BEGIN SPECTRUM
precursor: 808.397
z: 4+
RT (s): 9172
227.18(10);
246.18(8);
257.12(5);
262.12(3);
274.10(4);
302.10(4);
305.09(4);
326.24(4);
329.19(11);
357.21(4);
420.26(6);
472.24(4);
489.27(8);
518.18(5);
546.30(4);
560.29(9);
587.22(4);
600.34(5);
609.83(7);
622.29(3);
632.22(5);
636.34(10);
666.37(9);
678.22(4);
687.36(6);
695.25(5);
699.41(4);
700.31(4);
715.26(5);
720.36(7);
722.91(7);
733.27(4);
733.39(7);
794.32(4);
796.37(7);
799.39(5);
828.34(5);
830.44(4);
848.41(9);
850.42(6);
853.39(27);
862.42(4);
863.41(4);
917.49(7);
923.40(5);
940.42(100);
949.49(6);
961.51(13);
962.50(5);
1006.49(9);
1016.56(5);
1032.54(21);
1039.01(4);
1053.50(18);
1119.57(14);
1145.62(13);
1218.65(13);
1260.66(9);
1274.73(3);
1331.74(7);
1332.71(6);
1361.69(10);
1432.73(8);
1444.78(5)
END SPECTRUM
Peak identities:
246.18,y2 +VK
489.27,y4 +NE
636.34,y5 +F
796.37,y6 +C[Carbamidomethyl]
853.39,y7 +G
940.42,y8 +S
1053.50,y9 +I
420.26,b3 +KKY
733.39,b6 +PTD
1006.49,b9 +GSE
1119.57,b10 +I
560.29,b10^2
1218.65,b11 +V
609.83,b11^2
1331.74,b12 +L
666.37,b12^2
1444.78,b13 +L
722.91,b13^2
357.21,y3-H2O
472.24,y4-NH3
923.40,y8-NH3
600.34,b5-H2O
227.18,internal LL
262.12,internal FN
274.10,internal TDG
302.10,internal DGE
305.09,internal SGC[Carbamidomethyl]
326.24,internal IVL
Likeliest peptide: KKYPTDGSEIVLLTDGEDNTISGC[Carbamidomethyl]FNEVK picked at isotope +1 80% or KKYPTDGSEIVLLTDGEDN[Deamidated]TISGC[Carbamidomethyl]FNEVK 5%
Protein match: Calcium-activated chloride channel regulator 1 (CLCA1, A8K7I4); Protein positions: 398-426

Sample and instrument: The biological material was derived from Homo sapiens. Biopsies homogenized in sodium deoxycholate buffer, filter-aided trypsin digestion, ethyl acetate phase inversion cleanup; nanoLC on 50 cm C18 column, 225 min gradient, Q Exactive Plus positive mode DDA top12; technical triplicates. The digesting enzyme was trypsin. Note that fragmentation was by HCD.